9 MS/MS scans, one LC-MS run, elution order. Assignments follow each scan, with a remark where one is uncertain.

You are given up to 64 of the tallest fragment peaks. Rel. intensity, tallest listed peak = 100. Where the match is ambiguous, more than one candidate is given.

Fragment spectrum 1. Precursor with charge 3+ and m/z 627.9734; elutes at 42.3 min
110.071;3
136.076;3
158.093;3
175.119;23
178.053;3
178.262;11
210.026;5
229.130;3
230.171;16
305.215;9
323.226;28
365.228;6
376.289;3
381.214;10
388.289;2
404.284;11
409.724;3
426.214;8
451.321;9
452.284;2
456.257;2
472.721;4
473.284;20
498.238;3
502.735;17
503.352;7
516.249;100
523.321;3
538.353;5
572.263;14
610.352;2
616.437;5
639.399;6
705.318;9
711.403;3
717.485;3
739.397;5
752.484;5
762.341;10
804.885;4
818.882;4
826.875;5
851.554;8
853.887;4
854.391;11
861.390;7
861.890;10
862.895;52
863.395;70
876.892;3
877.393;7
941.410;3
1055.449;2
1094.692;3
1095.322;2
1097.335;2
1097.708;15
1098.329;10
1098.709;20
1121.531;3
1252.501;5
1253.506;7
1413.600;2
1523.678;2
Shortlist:
1. (tmtpro)-FASEANGYQDNIAR plus a sodium ion in place of a proton (+21.982 Da), site not determined: 0.40
2. anything else: 0.60
Marked peaks: 175.119 [y1] | 473.284 [y4] | 305.215 [whole tag] | 523.321 [b2] | 136.076 [imm. Y] | 229.130 [y2-NH3] | 1121.531 [y10] | 158.093 [y1-NH3] | 452.284 [b1] | 456.257 [y4-NH3] | 610.352 [b3] | 1413.600 [y13-NH3] | 1523.678 [b11]

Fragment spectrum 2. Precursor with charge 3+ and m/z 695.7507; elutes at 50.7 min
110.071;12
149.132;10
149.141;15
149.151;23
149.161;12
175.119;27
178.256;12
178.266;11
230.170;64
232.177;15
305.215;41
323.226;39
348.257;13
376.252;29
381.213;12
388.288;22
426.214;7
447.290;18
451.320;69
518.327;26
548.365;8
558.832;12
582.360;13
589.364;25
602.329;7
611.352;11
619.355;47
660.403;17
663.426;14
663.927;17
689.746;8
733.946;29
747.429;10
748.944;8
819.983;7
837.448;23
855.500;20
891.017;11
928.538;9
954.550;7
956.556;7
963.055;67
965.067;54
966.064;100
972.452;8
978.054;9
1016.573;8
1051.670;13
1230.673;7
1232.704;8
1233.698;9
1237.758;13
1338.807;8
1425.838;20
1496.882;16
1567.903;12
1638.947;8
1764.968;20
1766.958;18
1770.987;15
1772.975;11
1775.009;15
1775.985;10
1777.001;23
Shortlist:
1. (tmtpro)-AAAAASTSVK(tmtpro)PIFSR: 0.99
Formula: C81[13C]14H159N21[15N]4O26; Precursor mass error: +3.0 ppm; Organism: Mus musculus; Specificity: one end was not made by the enzyme; Order not shown by the fragments: S8-V9, P11-S14
Marked peaks: 619.355 [y5] | 305.215 [whole tag] | 376.252 [b1] | 733.946 [b10^2+] | 175.119 [y1] | 518.327 [b3] | 589.364 [b4] | 1425.838 [y10] | 855.500 [y14^2+] | 447.290 [b2] | 660.403 [b5] | 1496.882 [y11] | 348.257 [a1] | 1051.670 [y6] | 1237.758 [y8] | 1567.903 [y12] | 747.429 [b6] | 748.944 [y11^2+] | 689.746 [prec-H2O^3+] | 1638.947 [y13] | 1016.573 [b9-H2O] | 1338.807 [y9] | 819.983 [y13^2+] | 602.329 [y5-NH3]

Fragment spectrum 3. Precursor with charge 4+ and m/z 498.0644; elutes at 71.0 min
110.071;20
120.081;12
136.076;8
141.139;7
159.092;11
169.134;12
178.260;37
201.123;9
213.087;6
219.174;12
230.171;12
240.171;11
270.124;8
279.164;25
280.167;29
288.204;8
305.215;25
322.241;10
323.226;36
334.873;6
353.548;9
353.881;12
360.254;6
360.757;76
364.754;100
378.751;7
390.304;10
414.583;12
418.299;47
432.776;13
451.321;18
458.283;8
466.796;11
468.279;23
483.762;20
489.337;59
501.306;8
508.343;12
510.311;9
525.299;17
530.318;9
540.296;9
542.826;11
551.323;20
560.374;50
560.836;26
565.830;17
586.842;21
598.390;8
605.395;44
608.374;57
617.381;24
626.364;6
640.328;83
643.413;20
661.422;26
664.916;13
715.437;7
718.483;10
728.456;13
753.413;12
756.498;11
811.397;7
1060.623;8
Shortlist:
1. (tmtpro)-IAATILT(-h2o)SPDLRK(tmtpro): 0.15
2. (tmtpro)-IAAT(-h2o)ILTSPDLRK(tmtpro): 0.10
3. (tmtpro)-IAATILTS(-h2o)PDLRK(tmtpro): 0.10
4. anything else: 0.65
The site of the modification is ambiguous.
Marked peaks under the best match: 360.757 [y3^2+] | 489.337 [b2] | 608.374 [y8^2+] | 560.374 [b3] | 418.299 [b1] | 661.422 [b4] | 305.215 [whole tag] | 643.413 [b4-H2O] | 451.321 [y1] | 664.916 [y9^2+] | 466.796 [y5^2+] | 756.498 [b5-H2O] | 542.826 [y7-H2O^2+] | 390.304 [a1] | 510.311 [y6^2+] | 458.283 [y5-NH3^2+] | 501.306 [y6-H2O^2+] | 715.437 [y10^2+]

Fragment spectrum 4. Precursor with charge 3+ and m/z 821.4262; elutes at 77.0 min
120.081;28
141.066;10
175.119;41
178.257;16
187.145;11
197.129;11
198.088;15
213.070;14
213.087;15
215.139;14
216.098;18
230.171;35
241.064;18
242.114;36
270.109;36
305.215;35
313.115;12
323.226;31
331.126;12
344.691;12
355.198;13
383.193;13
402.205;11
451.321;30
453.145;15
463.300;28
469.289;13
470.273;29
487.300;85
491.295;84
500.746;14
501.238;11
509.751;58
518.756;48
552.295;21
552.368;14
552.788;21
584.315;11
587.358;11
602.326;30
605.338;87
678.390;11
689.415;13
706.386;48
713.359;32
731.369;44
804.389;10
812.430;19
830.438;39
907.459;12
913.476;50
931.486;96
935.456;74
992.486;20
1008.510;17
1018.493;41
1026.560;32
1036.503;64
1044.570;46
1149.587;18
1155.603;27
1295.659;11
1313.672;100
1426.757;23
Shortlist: no peptide assigned

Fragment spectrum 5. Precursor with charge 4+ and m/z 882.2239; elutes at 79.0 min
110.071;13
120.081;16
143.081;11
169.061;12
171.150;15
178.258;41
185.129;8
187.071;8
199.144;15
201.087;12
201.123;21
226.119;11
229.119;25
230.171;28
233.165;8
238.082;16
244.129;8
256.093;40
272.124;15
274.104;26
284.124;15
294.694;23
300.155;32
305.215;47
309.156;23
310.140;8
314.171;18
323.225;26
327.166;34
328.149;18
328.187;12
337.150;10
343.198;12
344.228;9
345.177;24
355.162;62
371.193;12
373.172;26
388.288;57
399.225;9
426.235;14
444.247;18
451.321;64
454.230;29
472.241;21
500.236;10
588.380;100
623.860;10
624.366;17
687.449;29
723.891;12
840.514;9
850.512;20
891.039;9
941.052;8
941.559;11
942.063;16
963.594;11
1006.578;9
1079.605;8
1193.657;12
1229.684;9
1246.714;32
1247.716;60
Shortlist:
1. EGSVVVDLAAEAGGNFETTK(tmtpro)PGELYVHK(tmtpro): 0.90
Formula: C145[13C]14H251N35[15N]4O50; Precursor mass error: +0.5 ppm; Organism: Mus musculus; Order not shown by the fragments: E1-G2, V6-E17, T18-K20, P21-E23
Marked peaks: 588.380 [y2] | 451.321 [y1] | 355.162 [b4-H2O] | 305.215 [whole tag] | 256.093 [b3-H2O] | 1246.714 [y8] | 300.155 [internal DLA] | 687.449 [y3] | 454.230 [b5-H2O] | 373.172 [b4] | 274.104 [b3] | 229.119 [internal DL] | 345.177 [a4] | 294.694 [y2^2+] | 472.241 [b5] | 201.123 [internal DL-CO] | 850.512 [y4] | 314.171 [internal VVD] | 444.247 [a5] | 120.081 [imm. F] | 942.063 [y11^2+ 13C2] | 272.124 [internal AAE] | 199.144 [internal VV] | 284.124 [internal PGE] | 171.150 [internal VV-CO] | 110.071 [imm. H] | 169.061 [b2-H2O] | 201.087 [internal AE] | 343.198 [internal GSVV] | 328.187 [internal VDL] | 371.193 [internal DLAA] | 226.119 [internal GSV-H2O] | 963.594 [y5] | 143.081 [internal AA] | 941.559 [y11^2+ 13C] | 623.860 [y8^2+] | 344.228 [y3^2+] | 1229.684 [y8-NH3] | 399.225 [internal VDLA] | 941.052 [y11^2+] | 185.129 [internal LA] | 244.129 [internal GSV] | 187.071 [b2]

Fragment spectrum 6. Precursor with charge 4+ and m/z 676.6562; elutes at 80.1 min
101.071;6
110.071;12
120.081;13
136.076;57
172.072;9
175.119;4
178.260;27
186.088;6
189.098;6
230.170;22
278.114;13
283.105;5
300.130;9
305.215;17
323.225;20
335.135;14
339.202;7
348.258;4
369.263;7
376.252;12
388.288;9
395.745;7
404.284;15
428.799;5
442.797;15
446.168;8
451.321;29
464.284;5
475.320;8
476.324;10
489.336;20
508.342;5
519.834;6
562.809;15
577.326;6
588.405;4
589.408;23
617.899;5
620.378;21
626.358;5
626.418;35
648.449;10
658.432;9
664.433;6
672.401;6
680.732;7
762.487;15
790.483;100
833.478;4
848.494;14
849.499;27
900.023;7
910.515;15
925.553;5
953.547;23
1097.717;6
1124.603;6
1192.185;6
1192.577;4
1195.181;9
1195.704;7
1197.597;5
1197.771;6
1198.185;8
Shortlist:
1. (tmtpro)-K(tmtpro)FPGPVVNLSEIQNVK(tmtpro) with a sodium ion in place of a proton (+21.982 Da); the site is not settled: 0.40
2. anything else: 0.60
Marked peaks: 451.321 [y1] | 305.215 [whole tag] | 910.515 [y14^2+] | 442.797 [b2^2+] | 120.081 [imm. F] | 900.023 [b11^2+] | 369.263 [b1^2+] | 519.834 [b4^2+] | 664.433 [y3] | 101.071 [imm. Q] | 672.401 [prec-NH3^4+] | 617.899 [b6^2+] | 833.478 [y12^2+]

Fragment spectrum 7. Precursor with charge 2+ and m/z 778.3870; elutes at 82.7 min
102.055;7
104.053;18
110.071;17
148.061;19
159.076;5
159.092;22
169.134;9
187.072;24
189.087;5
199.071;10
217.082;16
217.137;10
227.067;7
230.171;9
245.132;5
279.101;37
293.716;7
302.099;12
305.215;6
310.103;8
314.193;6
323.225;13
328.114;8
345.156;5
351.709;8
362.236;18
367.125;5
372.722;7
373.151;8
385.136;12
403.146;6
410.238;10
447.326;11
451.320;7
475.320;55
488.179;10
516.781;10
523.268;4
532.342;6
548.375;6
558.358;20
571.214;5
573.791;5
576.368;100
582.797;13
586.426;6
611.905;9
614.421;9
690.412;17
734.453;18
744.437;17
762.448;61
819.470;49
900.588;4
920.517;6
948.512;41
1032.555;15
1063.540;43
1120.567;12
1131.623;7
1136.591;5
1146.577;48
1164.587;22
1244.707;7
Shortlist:
1. (tmtpro)-GITWGEDTLME: 0.99
Formula: C62[13C]7H107N13[15N]2O23S; Precursor mass error: +2.2 ppm; Organism: Mus musculus; Specificity: one end was not made by the enzyme; Order not shown by the fragments: none
Marked peaks: 576.368 [b3] | 762.448 [b4] | 475.320 [b2] | 819.470 [b5] | 1146.577 [b8-H2O] | 1063.540 [b7] | 948.512 [b6] | 279.101 [y2] | 187.072 [internal GE] | 159.092 [imm. W] | 1164.587 [b8] | 558.358 [b3-H2O] | 148.061 [y1] | 734.453 [a4] | 104.053 [imm. M] | 362.236 [b1] | 744.437 [b4-H2O] | 217.082 [internal DT] | 302.099 [internal GED] | 447.326 [a2] | 199.071 [internal DT-H2O] | 488.179 [internal WGED] | 217.137 [internal LM-CO] | 373.151 [internal WGE] | 102.055 [imm. E] | 920.517 [a6] | 403.146 [internal GEDT] | 305.215 [whole tag] | 548.375 [a3] | 345.156 [internal TWG] | 1136.591 [a8] | 245.132 [internal LM] | 159.076 [internal GE-CO] | 189.087 [internal DT-CO]

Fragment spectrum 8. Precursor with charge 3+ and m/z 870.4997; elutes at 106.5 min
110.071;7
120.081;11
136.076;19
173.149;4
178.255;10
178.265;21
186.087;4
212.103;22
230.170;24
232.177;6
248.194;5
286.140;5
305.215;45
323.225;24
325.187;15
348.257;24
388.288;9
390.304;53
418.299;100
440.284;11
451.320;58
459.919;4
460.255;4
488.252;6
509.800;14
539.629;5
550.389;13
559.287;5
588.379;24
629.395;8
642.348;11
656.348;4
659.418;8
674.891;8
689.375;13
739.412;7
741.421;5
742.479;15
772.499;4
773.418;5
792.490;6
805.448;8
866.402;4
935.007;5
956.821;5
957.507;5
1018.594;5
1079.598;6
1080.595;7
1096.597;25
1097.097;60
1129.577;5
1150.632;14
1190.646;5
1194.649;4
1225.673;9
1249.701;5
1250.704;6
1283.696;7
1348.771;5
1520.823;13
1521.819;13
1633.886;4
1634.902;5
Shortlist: no confident match

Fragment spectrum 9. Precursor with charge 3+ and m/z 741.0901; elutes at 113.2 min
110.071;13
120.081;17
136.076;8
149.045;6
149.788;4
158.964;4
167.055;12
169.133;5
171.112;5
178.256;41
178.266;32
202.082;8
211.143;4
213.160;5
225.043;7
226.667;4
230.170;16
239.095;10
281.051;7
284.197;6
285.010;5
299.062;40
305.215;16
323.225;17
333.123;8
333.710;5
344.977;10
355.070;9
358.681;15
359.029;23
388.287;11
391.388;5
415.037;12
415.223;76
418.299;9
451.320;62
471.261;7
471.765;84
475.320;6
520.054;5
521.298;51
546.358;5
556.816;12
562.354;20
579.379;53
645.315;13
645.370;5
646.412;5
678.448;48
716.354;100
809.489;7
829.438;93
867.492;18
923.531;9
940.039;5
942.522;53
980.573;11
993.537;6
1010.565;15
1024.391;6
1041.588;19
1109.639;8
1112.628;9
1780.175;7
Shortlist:
1. (tmtpro)-D(-h2o)DGAAILVAVSNMVQK(tmtpro): 0.45
2. (tmtpro)-DD(-h2o)GAAILVAVSNMVQK(tmtpro): 0.45
The site of the modification is ambiguous.
Organism: Mus musculus
Marked peaks under the best match: 716.354 [b5] | 829.438 [b6] | 451.320 [y1] | 942.522 [b7] | 579.379 [y2] | 678.448 [y3] | 562.354 [y2-NH3] | 1041.588 [b8] | 305.215 [whole tag] | 1010.565 [y6] | 645.315 [b4] | 1112.628 [b9] | 923.531 [y5] | 1109.639 [y7] | 202.082 [internal SN] | 333.123 [internal SNM] | 809.489 [y4] | 993.537 [y6-NH3] | 284.197 [internal LVA] | 213.160 [internal LV] | 171.112 [internal VA]

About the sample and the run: Source organism: Mus musculus. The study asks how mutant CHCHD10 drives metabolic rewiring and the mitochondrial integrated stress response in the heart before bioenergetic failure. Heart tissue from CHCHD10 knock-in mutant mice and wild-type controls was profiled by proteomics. Recorded for this sample: material: heart. The digesting enzyme was trypsin. Note that the data were acquired on Orbitrap Fusion Lumos with HCD fragmentation.